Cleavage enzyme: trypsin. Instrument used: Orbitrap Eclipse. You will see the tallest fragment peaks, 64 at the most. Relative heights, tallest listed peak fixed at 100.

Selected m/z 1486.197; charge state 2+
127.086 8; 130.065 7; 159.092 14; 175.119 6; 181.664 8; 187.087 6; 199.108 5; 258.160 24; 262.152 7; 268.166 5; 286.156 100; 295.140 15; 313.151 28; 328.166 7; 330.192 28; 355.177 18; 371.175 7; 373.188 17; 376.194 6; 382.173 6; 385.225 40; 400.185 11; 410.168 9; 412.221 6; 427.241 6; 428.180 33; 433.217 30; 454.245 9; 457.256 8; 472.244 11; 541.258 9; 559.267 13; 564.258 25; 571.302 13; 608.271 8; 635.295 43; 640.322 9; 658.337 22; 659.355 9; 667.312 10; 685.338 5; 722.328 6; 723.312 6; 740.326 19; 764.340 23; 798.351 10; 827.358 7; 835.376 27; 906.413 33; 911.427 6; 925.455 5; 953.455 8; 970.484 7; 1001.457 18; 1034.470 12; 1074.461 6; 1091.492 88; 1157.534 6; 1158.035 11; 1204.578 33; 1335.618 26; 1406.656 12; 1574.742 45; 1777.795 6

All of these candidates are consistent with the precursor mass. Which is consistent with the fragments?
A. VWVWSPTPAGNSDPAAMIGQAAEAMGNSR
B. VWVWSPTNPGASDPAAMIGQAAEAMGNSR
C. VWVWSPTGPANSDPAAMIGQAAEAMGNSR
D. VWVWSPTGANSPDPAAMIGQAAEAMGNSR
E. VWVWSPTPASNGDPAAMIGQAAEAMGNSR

B

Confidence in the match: confident, 99%
Annotated peaks: 175.119: y1 +R; 262.152: y2 +S; 376.194: y3 +N; 433.217: y4 +G; 564.258: y5 +M; 635.295: y6 +A; 764.340: y7 +E; 835.376: y8 +A; 906.413: y9 +A; 1034.470: y10 +Q; 1091.492: y11 +G; 1204.578: y12 +I; 1335.618: y13 +M; 1406.656: y14 +A; 1574.742: y16 +PA; 1001.457: y21^2; 1157.534: y24^2 +PTN; 286.156: b2 +VW; 385.225: b3 +V; 571.302: b4 +W; 658.337: b5 +S; 970.484: b8 +PTN; 1074.461: y11-NH3; 640.322: b5-H2O; 953.455: b8-NH3; 258.160: a2; 199.108: internal-PT; 295.140: internal-PTN-H2O; 313.151: internal-PTN; 355.177: internal-VWS-H2O; 371.175: internal-WSP; 373.188: internal-VWS; 400.185: internal-SPTN; 428.180: internal-PGASD; 559.267: internal-WVWS; 159.092: imm(W); 1158.035: y24^2 isotope